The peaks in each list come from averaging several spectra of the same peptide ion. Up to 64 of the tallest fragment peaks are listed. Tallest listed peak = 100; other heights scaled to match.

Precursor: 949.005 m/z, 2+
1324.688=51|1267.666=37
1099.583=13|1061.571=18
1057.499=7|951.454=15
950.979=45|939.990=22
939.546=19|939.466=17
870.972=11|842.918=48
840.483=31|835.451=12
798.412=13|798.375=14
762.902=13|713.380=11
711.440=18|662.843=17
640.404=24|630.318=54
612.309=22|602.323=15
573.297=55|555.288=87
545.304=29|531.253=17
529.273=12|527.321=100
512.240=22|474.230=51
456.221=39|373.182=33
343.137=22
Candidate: LVC[+57.0215]TVGPAC[+57.0215]VEALPALAR
Est. probability: 99%
Lower-ranked matches: -
Modifications: carbamidomethylation on C3 and carbamidomethylation on C9 | Molecular formula: C82H141N23O24S2 | Calculated mass: 1895.9961 Da | Share of listed intensity explained: 79% | Bond coverage: 11 of 17
Fragment matches: 527.32 (y5), 640.40 (y6), 711.44 (y7), 840.48 (y8), 939.55 (y9), 1099.58 (y10), 1267.67 (y12), 1324.69 (y13), 662.84 (y13^2), 762.90 (y15^2), 842.92 (y16^2), 373.18 (b3), 474.23 (b4), 573.30 (b5), 630.32 (b6), 798.41 (b8), 1057.50 (b10), 456.22 (b4-18), 555.29 (b5-18), 612.31 (b6-18), 545.30 (a5), 602.32 (a6), 939.99 (precursor-18^2)

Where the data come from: Biological source: Zea mays. Peptide fragmentation: CID.